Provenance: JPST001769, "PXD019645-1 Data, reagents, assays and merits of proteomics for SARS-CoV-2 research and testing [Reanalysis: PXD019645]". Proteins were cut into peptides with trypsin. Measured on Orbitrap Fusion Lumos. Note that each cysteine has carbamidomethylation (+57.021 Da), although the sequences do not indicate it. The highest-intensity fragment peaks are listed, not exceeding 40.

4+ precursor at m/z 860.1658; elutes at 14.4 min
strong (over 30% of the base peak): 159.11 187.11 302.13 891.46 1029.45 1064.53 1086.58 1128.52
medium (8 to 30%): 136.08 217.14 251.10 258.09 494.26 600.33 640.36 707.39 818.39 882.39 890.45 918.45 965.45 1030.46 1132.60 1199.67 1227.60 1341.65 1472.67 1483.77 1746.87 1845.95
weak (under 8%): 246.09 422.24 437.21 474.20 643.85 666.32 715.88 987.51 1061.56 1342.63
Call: SVDYPCLLRPSYVLSGSAMNVVFSEDEM[+15.9949]KK - 0.90
Modifications: oxidation on M28
Precursor error: -0.4 ppm
Bonds covered: 10 of 29
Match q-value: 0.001
Neutral mass: 3436.634 Da
Marked peaks: 422.24 y3; 666.32 y5; 882.39 y7; 1029.45 y8; 1128.52 y9; 1227.60 y10; 1341.65 y11; 1472.67 y12; 187.11 b2; 302.13 b3; 818.39 y7-CH4SO; 1064.53 y9-CH4SO; 159.11 a2; 246.09 internal MN; 251.10 internal SY; 258.09 internal PC; 640.36 internal PCLLR; 136.08 imm. Y